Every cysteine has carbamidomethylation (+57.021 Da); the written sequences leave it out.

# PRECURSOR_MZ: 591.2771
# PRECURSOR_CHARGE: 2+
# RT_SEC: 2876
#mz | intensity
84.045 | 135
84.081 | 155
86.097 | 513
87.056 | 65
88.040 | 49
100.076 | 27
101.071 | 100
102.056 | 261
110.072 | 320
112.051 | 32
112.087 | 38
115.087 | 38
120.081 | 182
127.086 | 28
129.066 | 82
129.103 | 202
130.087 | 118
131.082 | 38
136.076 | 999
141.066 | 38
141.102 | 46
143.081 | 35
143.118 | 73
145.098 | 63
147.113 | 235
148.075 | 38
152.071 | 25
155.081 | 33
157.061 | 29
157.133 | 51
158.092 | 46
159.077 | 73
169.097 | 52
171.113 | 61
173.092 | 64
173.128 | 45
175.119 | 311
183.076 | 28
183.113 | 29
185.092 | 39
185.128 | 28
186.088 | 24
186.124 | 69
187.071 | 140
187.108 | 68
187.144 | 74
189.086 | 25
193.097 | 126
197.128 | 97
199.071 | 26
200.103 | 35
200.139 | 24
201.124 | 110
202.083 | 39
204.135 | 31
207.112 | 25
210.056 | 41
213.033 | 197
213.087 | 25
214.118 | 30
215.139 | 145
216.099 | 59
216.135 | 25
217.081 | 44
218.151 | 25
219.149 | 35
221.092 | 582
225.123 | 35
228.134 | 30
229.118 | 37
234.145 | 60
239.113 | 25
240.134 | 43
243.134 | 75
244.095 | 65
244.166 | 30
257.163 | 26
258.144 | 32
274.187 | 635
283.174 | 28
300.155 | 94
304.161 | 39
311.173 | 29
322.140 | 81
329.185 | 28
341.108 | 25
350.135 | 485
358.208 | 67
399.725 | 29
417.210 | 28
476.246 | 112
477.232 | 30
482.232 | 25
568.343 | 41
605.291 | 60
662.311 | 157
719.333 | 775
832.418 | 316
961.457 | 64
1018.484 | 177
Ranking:
1. YGELGGESDVR (99%)
Chemical formula: C49H76N14O20; Error: +3.1 ppm; Explained intensity: 64%; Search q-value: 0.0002; Precursor neutral mass: 1180.540 Da
Fragment matches: [(136.076, "imm. Y"), (719.333, "y7"), (274.187, "y2"), (221.092, "b2"), (86.097, "imm. L/I"), (350.135, "b3"), (832.418, "y8"), (175.119, "y1"), (102.056, "imm. E"), (1018.484, "y10"), (662.311, "y6"), (215.139, "internal EL-CO"), (187.071, "internal GE"), (84.045, "imm. E-H2O"), (193.097, "a2"), (476.246, "y4"), (300.155, "internal GEL"), (322.140, "a3"), (243.134, "internal EL"), (159.077, "internal GE-CO"), (143.118, "internal LG-CO"), (244.095, "internal GGE"), (961.457, "y9"), (171.113, "internal LG"), (605.291, "y5"), (88.040, "imm. D"), (158.092, "y1-NH3"), (217.081, "internal ES"), (112.087, "imm. R-NH3"), (225.123, "internal EL-H2O"), (228.134, "internal LGG"), (257.163, "y2-NH3"), (199.071, "internal ES-H2O"), (189.086, "internal ES-CO")]

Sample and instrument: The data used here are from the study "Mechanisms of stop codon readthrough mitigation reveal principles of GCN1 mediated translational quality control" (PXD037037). Species in the dataset: Caenorhabditis elegans and Homo sapiens. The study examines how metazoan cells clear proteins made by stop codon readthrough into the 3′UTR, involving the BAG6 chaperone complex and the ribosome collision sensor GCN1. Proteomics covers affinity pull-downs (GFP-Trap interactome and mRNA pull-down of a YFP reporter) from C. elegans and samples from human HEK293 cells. The peptides come from proteins digested with trypsin. The spectra come from Q Exactive HF, and fragmentation was by HCD.